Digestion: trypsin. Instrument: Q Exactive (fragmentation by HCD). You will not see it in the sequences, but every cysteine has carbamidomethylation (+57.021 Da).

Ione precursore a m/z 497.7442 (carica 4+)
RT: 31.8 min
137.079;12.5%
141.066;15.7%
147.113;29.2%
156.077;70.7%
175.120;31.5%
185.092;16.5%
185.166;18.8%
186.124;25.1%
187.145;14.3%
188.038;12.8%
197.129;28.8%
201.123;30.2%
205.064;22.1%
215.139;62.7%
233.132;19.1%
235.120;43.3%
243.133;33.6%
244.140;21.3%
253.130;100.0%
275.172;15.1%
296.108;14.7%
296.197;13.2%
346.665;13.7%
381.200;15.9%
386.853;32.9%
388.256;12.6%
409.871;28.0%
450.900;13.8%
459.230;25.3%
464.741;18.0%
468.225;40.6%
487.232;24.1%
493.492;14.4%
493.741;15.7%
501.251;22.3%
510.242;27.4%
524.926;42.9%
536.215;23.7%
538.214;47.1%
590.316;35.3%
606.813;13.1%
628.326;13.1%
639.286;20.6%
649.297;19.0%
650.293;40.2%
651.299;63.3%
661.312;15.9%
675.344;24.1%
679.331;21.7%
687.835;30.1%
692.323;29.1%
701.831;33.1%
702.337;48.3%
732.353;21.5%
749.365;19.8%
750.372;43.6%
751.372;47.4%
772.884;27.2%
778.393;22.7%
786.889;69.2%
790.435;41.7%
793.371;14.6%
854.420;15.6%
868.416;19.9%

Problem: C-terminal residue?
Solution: The residue is histidine (H).

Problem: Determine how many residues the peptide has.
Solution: 16 amino acid residues.

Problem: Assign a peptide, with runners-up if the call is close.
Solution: SRHEEHERPPFVAYPH
Confidence in the match: almost certain

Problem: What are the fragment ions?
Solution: 156.077 = y1; 253.130 = y2; 487.232 = y4; 606.813 = y10++; 675.344 = y11++; 244.140 = b2; 381.200 = b3; 510.242 = b4; 639.286 = b5; 386.853 = b9+++; 701.831 = b11++; 468.225 = b11+++; 751.372 = b12++; 501.251 = b12+++; 786.889 = b13++; 524.926 = b13+++; 868.416 = b14++; 235.120 = y2-H2O; 493.492 = precursor-NH3++++; 493.741 = precursor-NH3++++ iso1; 702.337 = b11++ iso1

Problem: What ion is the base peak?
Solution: For m/z 253.130, the assignment is y2: the last 2 residues (PH), charge 1+.

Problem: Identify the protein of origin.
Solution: Cytochrome c oxidase subunit 6A1, mitochondrial (Cox6a1, P43024), residues 63 to 78.